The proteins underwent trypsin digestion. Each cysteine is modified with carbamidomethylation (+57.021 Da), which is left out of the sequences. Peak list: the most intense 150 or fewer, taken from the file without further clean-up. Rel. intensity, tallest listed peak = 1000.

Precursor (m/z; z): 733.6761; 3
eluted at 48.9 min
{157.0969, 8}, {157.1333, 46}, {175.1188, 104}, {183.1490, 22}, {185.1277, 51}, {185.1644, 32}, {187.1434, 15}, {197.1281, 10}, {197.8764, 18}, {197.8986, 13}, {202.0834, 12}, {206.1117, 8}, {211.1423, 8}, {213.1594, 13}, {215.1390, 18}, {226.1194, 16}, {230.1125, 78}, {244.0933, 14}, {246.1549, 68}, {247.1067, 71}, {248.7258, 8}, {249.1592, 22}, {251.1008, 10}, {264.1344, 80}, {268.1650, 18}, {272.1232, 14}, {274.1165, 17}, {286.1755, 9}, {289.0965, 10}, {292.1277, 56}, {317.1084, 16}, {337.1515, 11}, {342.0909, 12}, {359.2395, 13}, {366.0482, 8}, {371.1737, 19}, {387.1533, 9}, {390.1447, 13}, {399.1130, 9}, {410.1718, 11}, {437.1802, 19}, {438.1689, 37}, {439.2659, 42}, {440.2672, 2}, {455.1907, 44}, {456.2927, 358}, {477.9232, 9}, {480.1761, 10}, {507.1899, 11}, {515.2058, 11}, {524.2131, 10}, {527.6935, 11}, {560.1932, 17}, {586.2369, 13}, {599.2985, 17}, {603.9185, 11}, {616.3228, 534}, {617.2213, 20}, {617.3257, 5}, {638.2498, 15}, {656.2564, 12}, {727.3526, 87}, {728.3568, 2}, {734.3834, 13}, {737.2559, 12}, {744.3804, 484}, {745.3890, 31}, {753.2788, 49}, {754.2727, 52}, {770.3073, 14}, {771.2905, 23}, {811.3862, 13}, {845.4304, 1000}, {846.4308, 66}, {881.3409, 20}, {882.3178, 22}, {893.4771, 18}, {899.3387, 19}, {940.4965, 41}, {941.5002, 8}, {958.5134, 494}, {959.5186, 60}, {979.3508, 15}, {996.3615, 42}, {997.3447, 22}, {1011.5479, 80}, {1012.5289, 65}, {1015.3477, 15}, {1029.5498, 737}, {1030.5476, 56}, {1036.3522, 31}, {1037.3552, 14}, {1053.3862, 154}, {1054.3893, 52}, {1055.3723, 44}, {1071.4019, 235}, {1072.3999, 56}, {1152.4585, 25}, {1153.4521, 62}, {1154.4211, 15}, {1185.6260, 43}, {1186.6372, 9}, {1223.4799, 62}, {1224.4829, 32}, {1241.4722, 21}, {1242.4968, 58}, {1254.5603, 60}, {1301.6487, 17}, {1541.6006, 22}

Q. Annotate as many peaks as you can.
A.
internal GV 157.10
internal AL-CO 157.13
y1 175.12
internal PI-CO 183.15
internal AL 185.13
internal LT-CO 187.14
internal LT-H2O 197.13
internal SN 202.08
internal PI 211.14
internal LT 215.14
internal TQ 230.11
internal DQ 244.09
y2 246.15
internal YS 251.10
a2 264.13
internal ALT-H2O 268.17
internal DGV 272.12
b2-H2O 274.12
internal ALT 286.18
internal QC 289.10
b2 292.13
internal SND 317.11
y3 359.24
internal CPI 371.17
internal TQC 390.14
b3-H2O 437.18
b3-NH3 438.17
y4-NH3 439.27
y4-NH3 iso1 440.27
b3 455.19
y4 456.29
b4-H2O 524.21
y5-NH3 599.30
y5 616.32
y5 iso1 617.33
b5-H2O 638.25
b5 656.26
y6-NH3 727.35
y6-NH3 iso1 728.36
y6 744.38
y6 iso1 745.39
b6-H2O 753.28
b6-NH3 754.27
b6 771.29
y7 845.43
y7 iso1 846.43
b7-H2O 881.34
b7-NH3 882.32
b7 899.34
y8-H2O 940.50
y8-H2O iso1 941.50
y8 958.51
y8 iso1 959.52
b8-H2O 996.36
b8-NH3 997.34
y9-H2O 1011.55
y9-NH3 1012.53
y9 1029.55
y9 iso1 1030.55
b9-H2O 1053.39
b9-H2O iso1 1054.39
b9 1071.40
b9 iso1 1072.40
b10-H2O 1152.46
b10-NH3 1153.45
y11 1185.63
y11 iso1 1186.64
b11-H2O 1223.48
b11-H2O iso1 1224.48

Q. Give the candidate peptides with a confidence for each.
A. QYYSNDQDGVALTQCPIAR
Match confidence: very high, 99%

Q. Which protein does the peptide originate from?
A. Multicopper oxidase (SMACR_09228, A0A8S8ZGI2), residues 185 to 203.

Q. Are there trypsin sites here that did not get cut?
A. Count: 0.

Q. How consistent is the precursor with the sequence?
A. Calculated m/z: 733.6760; error: +0.1 ppm.

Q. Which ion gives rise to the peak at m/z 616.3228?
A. The peak at m/z 616.3228 is y5: the last 5 residues (CPIAR), charge 1+.